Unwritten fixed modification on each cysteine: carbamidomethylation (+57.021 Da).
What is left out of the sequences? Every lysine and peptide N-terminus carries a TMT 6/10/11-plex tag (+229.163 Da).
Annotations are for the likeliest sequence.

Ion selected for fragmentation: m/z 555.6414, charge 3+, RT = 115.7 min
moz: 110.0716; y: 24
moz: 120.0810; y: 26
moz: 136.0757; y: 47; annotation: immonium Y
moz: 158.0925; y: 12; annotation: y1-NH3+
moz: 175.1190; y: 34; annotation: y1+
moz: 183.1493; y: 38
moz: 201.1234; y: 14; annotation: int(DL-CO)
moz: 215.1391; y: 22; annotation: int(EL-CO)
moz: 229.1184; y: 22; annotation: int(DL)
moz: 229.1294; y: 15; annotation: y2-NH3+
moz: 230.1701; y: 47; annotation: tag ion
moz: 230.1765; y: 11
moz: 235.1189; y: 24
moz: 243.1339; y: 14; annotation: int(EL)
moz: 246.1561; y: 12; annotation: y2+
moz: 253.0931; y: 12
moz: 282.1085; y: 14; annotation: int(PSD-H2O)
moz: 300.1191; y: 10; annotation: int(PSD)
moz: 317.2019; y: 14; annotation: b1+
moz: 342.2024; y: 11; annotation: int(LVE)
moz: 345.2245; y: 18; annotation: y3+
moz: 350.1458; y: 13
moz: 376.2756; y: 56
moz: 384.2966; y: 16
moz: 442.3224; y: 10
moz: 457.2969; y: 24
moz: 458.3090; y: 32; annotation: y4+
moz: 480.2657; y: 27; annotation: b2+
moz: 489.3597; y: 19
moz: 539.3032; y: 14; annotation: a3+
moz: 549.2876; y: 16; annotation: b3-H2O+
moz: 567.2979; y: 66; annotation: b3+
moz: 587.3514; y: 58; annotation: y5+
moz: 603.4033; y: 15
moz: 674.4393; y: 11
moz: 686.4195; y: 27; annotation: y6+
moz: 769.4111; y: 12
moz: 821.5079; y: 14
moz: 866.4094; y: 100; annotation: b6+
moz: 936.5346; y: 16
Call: SYSPSDLVELVAR 99%
Mods: only the fixed ones | Molecular formula: C71[13C]4H122N17[15N]O24 | Monoisotopic mass: 1663.8984 Da | Mass error: +2.4 ppm | Explained intensity: 65% | Bonds covered: 10 of 12 | Source protein: Elongator complex protein 3 (ELP3, Q9H9T3) | Protein's organism: Homo sapiens | Residues whose order the peaks leave open: P4-D6

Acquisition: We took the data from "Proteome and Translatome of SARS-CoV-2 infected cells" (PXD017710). Sample species: Homo sapiens. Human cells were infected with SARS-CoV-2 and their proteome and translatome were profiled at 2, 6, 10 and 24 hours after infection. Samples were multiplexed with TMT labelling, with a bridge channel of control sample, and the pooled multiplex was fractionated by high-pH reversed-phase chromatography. Sample details: run type: fraction series; material: cells; fraction: 4. Digested with trypsin. Run on Q Exactive HF, fragmented with HCD.